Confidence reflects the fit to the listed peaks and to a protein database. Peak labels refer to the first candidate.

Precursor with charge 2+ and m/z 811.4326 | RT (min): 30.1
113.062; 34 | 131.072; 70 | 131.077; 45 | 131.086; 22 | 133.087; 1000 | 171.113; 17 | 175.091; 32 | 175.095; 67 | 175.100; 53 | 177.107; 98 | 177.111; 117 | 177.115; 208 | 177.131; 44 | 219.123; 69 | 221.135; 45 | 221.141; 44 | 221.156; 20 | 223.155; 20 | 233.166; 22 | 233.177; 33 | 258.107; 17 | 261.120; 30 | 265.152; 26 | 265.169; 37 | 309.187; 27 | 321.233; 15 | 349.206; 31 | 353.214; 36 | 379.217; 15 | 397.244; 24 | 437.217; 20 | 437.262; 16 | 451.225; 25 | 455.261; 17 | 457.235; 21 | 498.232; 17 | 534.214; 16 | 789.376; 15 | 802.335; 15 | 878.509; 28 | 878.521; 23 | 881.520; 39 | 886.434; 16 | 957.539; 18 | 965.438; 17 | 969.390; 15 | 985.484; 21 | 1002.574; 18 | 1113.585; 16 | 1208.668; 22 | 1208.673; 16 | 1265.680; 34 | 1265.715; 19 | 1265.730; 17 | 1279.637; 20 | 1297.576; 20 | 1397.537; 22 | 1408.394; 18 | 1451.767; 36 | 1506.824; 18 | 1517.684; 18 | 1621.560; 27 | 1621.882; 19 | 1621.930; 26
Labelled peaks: {"878.509": "y8", "1208.668": "y12", "1265.680": "y13", "1451.767": "y15", "171.113": "b2"}
Best hit: VAGEGSGSVSLALHLQP (90%)
Calculated mass: 1620.8471 Da
Error: +2.2 ppm
Share of listed intensity explained: 5%
Source protein: Tumor necrosis factor ligand superfamily member 9 (TNFSF9, P41273)
Residues: 153-169

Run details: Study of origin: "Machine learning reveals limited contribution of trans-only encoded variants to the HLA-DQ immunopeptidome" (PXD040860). Sample species: Homo sapiens. Recorded for this sample: run type: fraction series; strain: IHW09090; material: HLA-homozygous B lymphoblastoid cells; medium: RPMI with 15% fetal bovine serum and sodium pyruvate; extract: HLA-DQ-bound peptides (SPVL3 antibody affinity eluate); fraction: RP-HPLC fraction 22. Peptides analyzed as is, no protease digest. Acquired on TripleTOF 5600.